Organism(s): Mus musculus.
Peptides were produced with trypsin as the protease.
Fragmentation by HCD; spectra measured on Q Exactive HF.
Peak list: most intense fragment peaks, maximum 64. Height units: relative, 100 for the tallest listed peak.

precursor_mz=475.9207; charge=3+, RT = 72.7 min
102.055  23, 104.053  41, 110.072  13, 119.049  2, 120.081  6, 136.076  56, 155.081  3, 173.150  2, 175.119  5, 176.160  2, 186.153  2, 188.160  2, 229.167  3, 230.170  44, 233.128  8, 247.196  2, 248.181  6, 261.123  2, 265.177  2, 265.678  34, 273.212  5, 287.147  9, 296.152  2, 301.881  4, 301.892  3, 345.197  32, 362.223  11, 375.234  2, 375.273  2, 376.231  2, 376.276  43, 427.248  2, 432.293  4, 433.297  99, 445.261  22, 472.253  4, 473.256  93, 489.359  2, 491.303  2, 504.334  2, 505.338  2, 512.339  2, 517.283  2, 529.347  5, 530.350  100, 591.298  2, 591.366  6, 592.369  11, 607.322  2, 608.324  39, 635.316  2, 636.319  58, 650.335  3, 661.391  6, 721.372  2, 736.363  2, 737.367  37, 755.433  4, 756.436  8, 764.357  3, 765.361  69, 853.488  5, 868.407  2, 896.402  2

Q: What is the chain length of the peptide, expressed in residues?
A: Peptide length = 8 residues.

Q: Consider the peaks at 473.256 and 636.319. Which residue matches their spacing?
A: Observed 163.063, residue mass 163.063, matched to tyrosine (Y).

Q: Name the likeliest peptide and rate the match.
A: (+229.16)-DQYEMPGK(+229.16) (0.99)

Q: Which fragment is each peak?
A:
ion	m/z
imm(E)	102.06
imm(M)	104.05
imm(Y)	136.08
int PG	155.08
intact tag	230.17
y3²⁺	265.68
b1	345.20
y1	376.28
y2	433.30
a2	445.26
b2	473.26
y3-H2O	512.34
y3	530.35
a3	608.32
b3	636.32
y4	661.39
a4	737.37
b4	765.36
a5	868.41
b5	896.40